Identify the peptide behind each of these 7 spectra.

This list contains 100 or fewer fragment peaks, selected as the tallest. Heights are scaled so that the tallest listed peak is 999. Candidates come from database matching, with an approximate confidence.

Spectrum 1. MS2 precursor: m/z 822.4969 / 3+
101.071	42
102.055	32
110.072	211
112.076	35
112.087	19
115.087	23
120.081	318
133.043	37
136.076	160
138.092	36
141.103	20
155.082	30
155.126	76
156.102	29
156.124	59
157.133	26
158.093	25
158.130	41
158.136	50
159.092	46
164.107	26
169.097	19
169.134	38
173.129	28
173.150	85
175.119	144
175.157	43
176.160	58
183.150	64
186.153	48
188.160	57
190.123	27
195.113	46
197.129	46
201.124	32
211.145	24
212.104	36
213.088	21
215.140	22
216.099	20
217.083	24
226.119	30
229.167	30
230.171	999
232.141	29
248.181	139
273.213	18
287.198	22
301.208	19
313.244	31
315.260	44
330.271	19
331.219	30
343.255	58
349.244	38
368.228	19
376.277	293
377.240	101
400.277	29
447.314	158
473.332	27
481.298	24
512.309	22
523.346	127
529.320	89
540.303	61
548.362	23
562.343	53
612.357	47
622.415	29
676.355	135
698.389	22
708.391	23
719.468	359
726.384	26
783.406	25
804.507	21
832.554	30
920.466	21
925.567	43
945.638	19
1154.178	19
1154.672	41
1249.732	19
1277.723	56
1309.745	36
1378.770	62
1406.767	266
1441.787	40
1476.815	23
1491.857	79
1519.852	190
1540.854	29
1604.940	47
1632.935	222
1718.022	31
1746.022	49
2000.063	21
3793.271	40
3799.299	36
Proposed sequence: (tmt)-FYWGHK(tmt)EILIPVFK(tmt) via the M+1 peak (99%)
Organism: Homo sapiens | Precursor neutral mass: 2464.469 Da (M+1 peak)
Assignments: imm. E 102.055, imm. H 110.072, imm. F 120.081, imm. Y 136.076, imm. W 159.092, cleaved tag 230.171, a1 349.244, y1 376.277, b1 377.240, a2 512.309, y2 523.346, b2 540.303, y3 622.415, a3 698.389, y4 719.468, b3 726.384, b4 783.406, y5 832.554, b5 920.466, y6 945.638, a6 1249.732, b6 1277.723, a7 1378.770, b7 1406.767, a8 1491.857, b8 1519.852, a9 1604.940, b9 1632.935, a10 1718.022, b10 1746.022

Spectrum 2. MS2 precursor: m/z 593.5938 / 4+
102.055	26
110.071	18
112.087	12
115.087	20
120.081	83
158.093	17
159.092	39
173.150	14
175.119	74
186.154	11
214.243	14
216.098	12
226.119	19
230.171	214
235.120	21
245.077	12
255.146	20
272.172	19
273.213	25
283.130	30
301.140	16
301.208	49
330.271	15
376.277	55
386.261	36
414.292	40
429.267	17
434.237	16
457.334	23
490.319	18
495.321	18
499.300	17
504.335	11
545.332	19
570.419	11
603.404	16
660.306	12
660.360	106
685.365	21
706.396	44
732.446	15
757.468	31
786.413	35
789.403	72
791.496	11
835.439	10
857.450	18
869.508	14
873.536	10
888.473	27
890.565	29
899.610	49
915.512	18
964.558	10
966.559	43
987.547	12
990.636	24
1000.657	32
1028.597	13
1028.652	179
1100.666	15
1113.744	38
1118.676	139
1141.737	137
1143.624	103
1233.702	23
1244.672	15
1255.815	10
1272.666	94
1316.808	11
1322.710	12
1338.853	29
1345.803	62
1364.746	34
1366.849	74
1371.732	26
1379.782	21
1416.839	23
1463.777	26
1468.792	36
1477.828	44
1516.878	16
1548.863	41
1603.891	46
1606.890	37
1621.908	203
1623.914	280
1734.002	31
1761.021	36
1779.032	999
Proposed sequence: (tmt)-QAIK(tmt)ELPQFATGENLPR via the M+1 peak (98%)
Organism: Homo sapiens | Precursor neutral mass: 2370.346 Da (M+1 peak)
Assignments: imm. E 102.055, imm. R-NH3 112.087, imm. F 120.081, y1-NH3 158.093, y1 175.119, cleaved tag 230.171, y2-NH3 255.146, y2 272.172, b2 429.267, y4 499.300, y6 685.365, b9++ 757.468, y7 786.413, y8 857.450, b4 899.610, a5 1000.657, b5 1028.652, a6 1113.744, b6 1141.737, a8 1338.853, b8 1366.849

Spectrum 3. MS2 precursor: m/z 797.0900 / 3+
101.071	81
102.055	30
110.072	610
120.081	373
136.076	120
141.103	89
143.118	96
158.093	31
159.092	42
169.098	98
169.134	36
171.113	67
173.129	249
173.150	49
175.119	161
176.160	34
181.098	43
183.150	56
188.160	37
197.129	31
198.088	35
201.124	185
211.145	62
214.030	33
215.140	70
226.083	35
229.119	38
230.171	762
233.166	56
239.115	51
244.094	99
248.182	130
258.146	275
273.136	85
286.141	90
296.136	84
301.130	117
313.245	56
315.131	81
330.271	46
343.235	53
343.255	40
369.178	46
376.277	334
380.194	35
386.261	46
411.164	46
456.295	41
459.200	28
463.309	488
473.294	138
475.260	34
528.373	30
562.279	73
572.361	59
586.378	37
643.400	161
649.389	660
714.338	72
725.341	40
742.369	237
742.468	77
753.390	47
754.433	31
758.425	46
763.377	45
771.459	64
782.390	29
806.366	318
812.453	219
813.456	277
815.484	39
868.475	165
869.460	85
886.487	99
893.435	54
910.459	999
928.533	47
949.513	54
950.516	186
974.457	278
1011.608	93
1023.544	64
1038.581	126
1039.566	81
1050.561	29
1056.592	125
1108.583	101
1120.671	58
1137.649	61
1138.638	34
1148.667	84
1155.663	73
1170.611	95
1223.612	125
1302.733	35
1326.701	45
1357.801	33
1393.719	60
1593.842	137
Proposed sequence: QDAVK(tmt)DLGVFIPAPM(ox)AQGMR (95%)
Organism: Homo sapiens | Precursor neutral mass: 2388.248 Da
Assignments: a1 101.071, imm. F 120.081, y1-NH3 158.093, y1 175.119, b2-H2O 226.083, cleaved tag 230.171, b2 244.094, int. DAV 286.141, b3 315.131, int. AVK(tmt) 528.373, y5 562.279, int. VK(tmt)D 572.361, int. K(tmt)DL 586.378, int. DAVK(tmt) 643.400, y7-CH4SO 742.369, b5-NH3 754.433, b5 771.459, y7 806.366, b6-H2O 868.475, b6-NH3 869.460, b6 886.487, y9-CH4SO 910.459, y9 974.457, y10-CH4SO 1023.544, b8-H2O 1038.581, b8-NH3 1039.566, b8 1056.592, b9-H2O 1137.649, b9-NH3 1138.638, b9 1155.663, y11-CH4SO 1170.611, b10 1302.733, y13-CH4SO 1326.701

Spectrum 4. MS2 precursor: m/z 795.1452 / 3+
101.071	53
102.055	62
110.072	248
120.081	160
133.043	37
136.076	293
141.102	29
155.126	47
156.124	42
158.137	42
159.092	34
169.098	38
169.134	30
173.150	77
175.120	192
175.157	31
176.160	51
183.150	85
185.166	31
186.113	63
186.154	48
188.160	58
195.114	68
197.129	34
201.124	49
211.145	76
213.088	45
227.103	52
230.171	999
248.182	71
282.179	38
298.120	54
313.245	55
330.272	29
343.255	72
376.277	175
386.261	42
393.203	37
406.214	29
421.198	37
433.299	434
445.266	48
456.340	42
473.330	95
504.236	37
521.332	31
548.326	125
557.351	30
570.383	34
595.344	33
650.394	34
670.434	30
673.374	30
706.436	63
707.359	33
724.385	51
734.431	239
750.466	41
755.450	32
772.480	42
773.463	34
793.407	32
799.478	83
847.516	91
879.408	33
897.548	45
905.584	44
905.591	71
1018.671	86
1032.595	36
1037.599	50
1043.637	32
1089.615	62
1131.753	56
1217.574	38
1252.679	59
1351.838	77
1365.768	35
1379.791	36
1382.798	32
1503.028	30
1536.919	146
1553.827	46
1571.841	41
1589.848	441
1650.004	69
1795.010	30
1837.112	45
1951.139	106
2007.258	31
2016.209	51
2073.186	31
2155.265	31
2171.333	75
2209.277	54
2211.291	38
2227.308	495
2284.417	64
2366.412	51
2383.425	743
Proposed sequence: (tmt)-IYK(succ)IGQGYLIK(tmt)DGK(tmt) (90%)
Organism: Homo sapiens | Precursor neutral mass: 2382.414 Da
Assignments: imm. Q 101.071, imm. Y 136.076, cleaved tag 230.171, b1 343.255, y1 376.277, y2 433.299, y3 548.326, a3 706.436, b3 734.431, b4 847.516, y4 905.584, y5 1018.671, b6 1032.595, b7 1089.615, y6 1131.753, b8 1252.679, y8 1351.838, b9 1365.768, y10 1536.919, y11 1650.004, b12 1951.139, precursor 2383.425

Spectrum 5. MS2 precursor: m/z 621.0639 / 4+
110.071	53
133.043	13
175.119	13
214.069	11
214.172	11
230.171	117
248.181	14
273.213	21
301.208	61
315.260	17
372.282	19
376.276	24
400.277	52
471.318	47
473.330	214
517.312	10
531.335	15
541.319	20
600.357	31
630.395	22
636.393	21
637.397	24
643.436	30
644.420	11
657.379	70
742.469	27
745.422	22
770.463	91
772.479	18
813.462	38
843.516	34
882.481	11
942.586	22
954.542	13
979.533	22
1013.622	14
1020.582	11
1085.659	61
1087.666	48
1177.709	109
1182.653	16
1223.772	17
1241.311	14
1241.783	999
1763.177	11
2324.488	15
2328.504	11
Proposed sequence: VC(cam)K(tmt)SHLLDC(cam)C(cam)PHDILAGTR (90%)
Organism: Homo sapiens | Precursor neutral mass: 2480.226 Da
Assignments: imm. H 110.071, imm. C(cam) 133.043, y1 175.119, cleaved tag 230.171, y5 517.312, y6 630.395, y7 745.422, y8 882.481, b6 954.542, y9 979.533, b8 1182.653

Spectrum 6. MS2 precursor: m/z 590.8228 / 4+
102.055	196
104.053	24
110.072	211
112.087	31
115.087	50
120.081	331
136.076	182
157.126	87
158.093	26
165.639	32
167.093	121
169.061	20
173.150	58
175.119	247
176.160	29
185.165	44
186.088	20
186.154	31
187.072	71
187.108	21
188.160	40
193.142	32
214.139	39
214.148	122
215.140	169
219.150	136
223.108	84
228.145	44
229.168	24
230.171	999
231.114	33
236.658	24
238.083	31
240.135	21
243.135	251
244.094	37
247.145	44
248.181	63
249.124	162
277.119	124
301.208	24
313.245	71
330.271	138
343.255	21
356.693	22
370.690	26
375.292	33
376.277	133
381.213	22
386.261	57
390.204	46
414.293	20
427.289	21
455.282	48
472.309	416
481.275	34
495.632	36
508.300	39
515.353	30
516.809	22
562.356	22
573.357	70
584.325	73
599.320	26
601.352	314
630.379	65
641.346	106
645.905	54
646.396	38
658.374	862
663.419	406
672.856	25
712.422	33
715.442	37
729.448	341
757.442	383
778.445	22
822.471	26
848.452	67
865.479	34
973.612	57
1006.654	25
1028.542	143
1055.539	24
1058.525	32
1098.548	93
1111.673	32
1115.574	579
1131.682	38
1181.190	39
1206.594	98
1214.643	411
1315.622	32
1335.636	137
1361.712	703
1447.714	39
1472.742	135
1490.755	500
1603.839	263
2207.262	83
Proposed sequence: (tmt)-KNEGVIEFVSYSDMK(tmt)R (95%)
Organism: Homo sapiens | Precursor neutral mass: 2359.262 Da
Assignments: imm. E 102.055, imm. M 104.053, imm. R-NH3 112.087, imm. F 120.081, imm. Y 136.076, y1-NH3 158.093, int. EG-H2O 169.061, y1 175.119, int. EG 187.072, int. VS 187.108, int. IE-CO 215.140, int. FV-CO 219.150, b2-NH3++ 228.145, cleaved tag 230.171, b2++ 236.658, int. IE 243.135, int. NE 244.094, int. FV 247.145, int. EF-CO 249.124, int. EF 277.119, a1 330.271, y4-NH3++ 381.213, int. IEF 390.204, b2-NH3 455.282, b2 472.309, y2-NH3 515.353, a3 573.357, b3-NH3 584.325, b3 601.352, a4 630.379, b4-NH3 641.346, y3-NH3 646.396, b4 658.374, y3 663.419, a5 729.448, b5 757.442, y4 778.445, y5-NH3 848.452, y5 865.479, y6 1028.542, y7-NH3 1098.548, y7 1115.574, y8 1214.643, y9 1361.712, y10-H2O 1472.742, y10 1490.755, y11 1603.839

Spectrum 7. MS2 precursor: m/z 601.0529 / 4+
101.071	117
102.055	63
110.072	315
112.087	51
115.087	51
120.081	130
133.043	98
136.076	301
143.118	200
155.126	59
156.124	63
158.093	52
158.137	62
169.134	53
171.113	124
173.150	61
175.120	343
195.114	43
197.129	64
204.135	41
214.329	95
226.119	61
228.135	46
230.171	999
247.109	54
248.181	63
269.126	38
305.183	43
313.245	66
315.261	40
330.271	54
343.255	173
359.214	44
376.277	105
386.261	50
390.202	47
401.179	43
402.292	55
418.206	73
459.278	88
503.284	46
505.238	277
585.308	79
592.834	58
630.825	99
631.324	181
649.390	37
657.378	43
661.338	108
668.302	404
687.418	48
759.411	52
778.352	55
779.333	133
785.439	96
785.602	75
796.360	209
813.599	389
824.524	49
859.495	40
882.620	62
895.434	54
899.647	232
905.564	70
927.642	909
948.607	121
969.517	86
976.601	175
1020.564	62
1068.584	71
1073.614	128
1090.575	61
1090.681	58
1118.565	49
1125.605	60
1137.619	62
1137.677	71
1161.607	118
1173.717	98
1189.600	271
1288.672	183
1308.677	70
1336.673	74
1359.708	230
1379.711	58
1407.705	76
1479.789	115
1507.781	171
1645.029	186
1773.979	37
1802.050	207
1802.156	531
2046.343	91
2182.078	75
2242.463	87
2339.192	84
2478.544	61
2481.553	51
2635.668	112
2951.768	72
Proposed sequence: VAGC(cam)SVHK(tmt)GYAFVQYSNER (99%)
Organism: Homo sapiens | Precursor neutral mass: 2400.182 Da
Assignments: imm. Q 101.071, imm. E 102.055, imm. H 110.072, imm. R-NH3 112.087, imm. F 120.081, imm. C(cam) 133.043, imm. Y 136.076, a2 143.118, y1-NH3 158.093, b2 171.113, y1 175.120, b3 228.135, cleaved tag 230.171, y3-NH3 401.179, y3 418.206, y4 505.238, int. K(tmt)GYA 649.390, y5 668.302, y6-H2O 778.352, y6-NH3 779.333, y6 796.360, y7 895.434, b8 1068.584, b9 1125.605, b10 1288.672, b11 1359.708

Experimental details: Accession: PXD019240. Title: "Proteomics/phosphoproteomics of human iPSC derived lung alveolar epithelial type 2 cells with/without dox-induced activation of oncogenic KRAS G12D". The sample was obtained from Homo sapiens. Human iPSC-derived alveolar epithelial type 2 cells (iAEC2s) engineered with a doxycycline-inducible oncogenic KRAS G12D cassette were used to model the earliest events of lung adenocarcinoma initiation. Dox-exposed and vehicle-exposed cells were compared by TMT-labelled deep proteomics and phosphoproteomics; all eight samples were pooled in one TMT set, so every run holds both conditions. Cleaved with trypsin. MS used: Q Exactive HF-X. Note that fragments of known charge are reported as if singly charged.